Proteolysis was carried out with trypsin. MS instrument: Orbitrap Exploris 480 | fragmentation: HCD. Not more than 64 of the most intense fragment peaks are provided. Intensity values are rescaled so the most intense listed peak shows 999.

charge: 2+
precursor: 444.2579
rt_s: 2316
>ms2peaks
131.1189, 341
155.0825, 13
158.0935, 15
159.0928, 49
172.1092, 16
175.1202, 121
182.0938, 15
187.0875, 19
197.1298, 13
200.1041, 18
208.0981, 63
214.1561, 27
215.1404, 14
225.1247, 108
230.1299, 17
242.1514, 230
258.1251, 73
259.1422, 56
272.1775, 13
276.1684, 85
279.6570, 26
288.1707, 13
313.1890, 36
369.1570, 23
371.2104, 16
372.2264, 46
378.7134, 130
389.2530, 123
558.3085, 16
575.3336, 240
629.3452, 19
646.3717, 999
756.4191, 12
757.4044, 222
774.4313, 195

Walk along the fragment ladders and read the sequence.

The neutral mass is 886.501 Da for the 2+ precursor at m/z 444.2579.

For the y series, read from the C-terminus and start from water plus a proton (19.018):
y1 175.1202: +156.1024 = R
y2 276.1684: +101.0482 = T
y3 389.2530: +113.0846 = L/I
y4 575.3336: +186.0806 = W
y5 646.3717: +71.0381 = A
y6 774.4313: +128.0596 = Q
MH+ - last y ion: 113.08 = L/I

In the b series, reading runs from the N-terminus and begins at a proton (1.007):
b2 242.1514: +241.1441 = a gap that could be L/I + Q
b3 313.1890: +71.0376 = A

The spectrum is assigned to LQAWLTR, calculated mass 886.502 Da. The masses do not tell L from I, so that choice is not read from the ladders.

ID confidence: 99%
Fragment assignments:
mz,ion
646.3717,y5
575.3336,y4
242.1514,b2
757.4044,y6-NH3
774.4313,y6
378.7134,y6-H2O^2
389.2530,y3
175.1202,y1
225.1247,b2-NH3
276.1684,y2
258.1251,internal-AW
259.1422,y2-NH3
159.0928,imm(W)
372.2264,y3-NH3
313.1890,b3
214.1561,a2
279.6570,y4-NH3^2
629.3452,y5-NH3
200.1041,internal-QA
230.1299,internal-AW-CO
371.2104,internal-AWL
558.3085,y4-NH3
172.1092,internal-QA-CO
158.0935,y1-NH3
215.1404,internal-LT
197.1298,internal-LT-H2O
288.1707,y4^2
756.4191,y6-H2O